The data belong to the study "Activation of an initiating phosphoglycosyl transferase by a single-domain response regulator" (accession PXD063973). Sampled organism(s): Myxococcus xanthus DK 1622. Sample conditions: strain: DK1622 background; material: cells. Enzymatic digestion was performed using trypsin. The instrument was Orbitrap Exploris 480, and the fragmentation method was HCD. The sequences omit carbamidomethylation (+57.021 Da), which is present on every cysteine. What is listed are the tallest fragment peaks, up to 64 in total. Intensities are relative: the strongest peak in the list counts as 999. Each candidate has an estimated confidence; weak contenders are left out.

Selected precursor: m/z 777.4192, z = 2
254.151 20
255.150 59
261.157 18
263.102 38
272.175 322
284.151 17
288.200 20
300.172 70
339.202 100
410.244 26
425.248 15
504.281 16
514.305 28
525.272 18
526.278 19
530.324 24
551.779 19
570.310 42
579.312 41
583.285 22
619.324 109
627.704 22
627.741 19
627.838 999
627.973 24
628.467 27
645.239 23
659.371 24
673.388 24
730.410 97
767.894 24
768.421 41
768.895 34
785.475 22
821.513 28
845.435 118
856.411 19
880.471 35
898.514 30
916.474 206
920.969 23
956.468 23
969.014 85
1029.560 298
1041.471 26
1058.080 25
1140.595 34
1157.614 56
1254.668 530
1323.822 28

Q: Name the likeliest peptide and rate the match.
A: WIPQLADAEELLR
Probability: 99%

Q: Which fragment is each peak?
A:
272.175 a2
288.200 y2
300.172 b2
339.202 internal IPQ
530.324 y4
570.310 y10-18^2
579.312 y10^2
619.324 y11-17^2
627.838 y11^2
659.371 y5
730.410 y6
768.421 precursor-18^2
845.435 y7
916.474 y8
1029.560 y9
1140.595 y10-17
1157.614 y10
1254.668 y11

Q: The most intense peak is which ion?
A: The signal at m/z 627.838 corresponds to y11^2, namely the last 11 residues (PQLADAEELLR), charge 2+.

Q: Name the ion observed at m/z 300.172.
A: m/z 300.172, ion b2, the first 2 residues (WI), charge 1+.